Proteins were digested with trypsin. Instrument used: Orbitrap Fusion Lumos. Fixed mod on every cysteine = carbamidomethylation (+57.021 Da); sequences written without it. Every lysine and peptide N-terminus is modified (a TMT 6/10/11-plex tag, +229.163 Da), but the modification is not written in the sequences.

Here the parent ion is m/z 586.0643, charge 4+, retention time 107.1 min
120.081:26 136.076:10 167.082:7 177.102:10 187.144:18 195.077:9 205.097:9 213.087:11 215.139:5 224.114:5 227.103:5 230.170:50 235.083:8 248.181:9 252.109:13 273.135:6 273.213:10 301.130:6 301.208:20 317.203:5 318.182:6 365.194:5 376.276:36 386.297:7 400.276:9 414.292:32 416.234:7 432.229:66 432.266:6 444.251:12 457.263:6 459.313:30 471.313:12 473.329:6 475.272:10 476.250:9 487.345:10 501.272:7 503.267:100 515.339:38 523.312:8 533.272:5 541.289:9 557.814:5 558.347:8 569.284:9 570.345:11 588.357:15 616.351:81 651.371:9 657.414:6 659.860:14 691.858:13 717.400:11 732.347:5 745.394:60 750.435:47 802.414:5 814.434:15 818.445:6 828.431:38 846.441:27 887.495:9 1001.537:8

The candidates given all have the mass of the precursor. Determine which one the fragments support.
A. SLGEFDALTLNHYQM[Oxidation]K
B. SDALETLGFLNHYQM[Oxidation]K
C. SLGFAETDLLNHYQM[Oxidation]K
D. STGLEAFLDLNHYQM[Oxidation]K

B
Number of matched b and y ions: 8 for A, 13 for B, 8 for C and 10 for D.

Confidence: near certain
Fragment annotation:
120.081,Imm-F
136.076,Imm-Y
177.102,GF-CO internal
187.144,TL-CO internal
205.097,GF internal
215.139,TL internal
224.114,NH-CO internal
230.170,whole tag
252.109,NH internal
273.135,HY-CO internal
301.130,HY internal
317.203,b1
318.182,LGF internal
365.194,LNH internal
376.276,y1
432.229,b2
444.251,y5-CH4SO(2+)
457.263,LETL internal
459.313,y2-CH4SO
475.272,a3
476.250,y5(2+)
501.272,y6-CH4SO(2+)
503.267,b3
523.312,y2
533.272,y6(2+)
588.357,a4
616.351,b4
651.371,y3
659.860,y9-CH4SO(2+)
691.858,y9(2+)
717.400,a5
745.394,b5
750.435,y4-CH4SO
814.434,y4
818.445,a6
828.431,b6-H2O
846.441,b6
887.495,y5-CH4SO
1001.537,y6-CH4SO